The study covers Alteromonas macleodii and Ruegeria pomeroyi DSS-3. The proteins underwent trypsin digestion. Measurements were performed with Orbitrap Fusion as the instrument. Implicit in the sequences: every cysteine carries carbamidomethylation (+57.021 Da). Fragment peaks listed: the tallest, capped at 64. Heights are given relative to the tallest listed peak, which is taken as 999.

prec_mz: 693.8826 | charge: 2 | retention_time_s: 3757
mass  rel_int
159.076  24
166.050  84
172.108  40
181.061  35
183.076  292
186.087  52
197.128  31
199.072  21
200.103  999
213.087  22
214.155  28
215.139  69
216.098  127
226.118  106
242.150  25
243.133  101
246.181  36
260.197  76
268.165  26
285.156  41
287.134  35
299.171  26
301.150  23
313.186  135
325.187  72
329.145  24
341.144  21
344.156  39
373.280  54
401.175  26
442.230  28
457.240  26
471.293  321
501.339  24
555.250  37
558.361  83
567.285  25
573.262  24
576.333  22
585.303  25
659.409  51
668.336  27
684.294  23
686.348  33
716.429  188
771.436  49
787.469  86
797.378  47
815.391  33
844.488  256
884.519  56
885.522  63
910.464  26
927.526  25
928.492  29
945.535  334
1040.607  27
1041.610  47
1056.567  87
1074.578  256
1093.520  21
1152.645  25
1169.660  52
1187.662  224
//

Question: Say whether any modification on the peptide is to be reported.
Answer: Modifications to report: none.

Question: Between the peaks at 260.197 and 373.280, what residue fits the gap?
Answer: Observed 113.083, residue mass 113.084, matched to leucine or isoleucine (L/I).

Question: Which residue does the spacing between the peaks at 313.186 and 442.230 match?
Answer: Measured gap 129.044 versus residue mass 129.043: a match to glutamate (E).

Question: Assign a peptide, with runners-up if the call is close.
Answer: AQIETGAGTGQILK
Match probability: 0.99

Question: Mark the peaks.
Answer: 159.076 = int(TG); 172.108 = a(2); 183.076 = b(2)-NH3; 186.087 = int(GQ); 200.103 = b(2); 214.155 = int(QI-CO); 215.139 = int(IE-CO); 242.150 = int(QI); 243.133 = int(IE); 260.197 = y(2); 287.134 = int(TGQ); 299.171 = int(GQI); 313.186 = b(3); 373.280 = y(3); 442.230 = b(4); 501.339 = y(4); 558.361 = y(5); 659.409 = y(6); 716.429 = y(7); 787.469 = y(8); 844.488 = y(9); 927.526 = y(10)-H2O; 945.535 = y(10); 1056.567 = y(11)-H2O; 1074.578 = y(11); 1169.660 = y(12)-H2O; 1187.662 = y(12)
Further peaks fit a co-eluting peptide: SQQGVINSVPQVK, 2+, precursor 692.38. Ions: 216.098 = b(2); 246.181 = y(2); 344.156 = b(3); 401.175 = b(4); 471.293 = y(4); 771.436 = y(7); 884.519 = y(8); 1040.607 = y(10)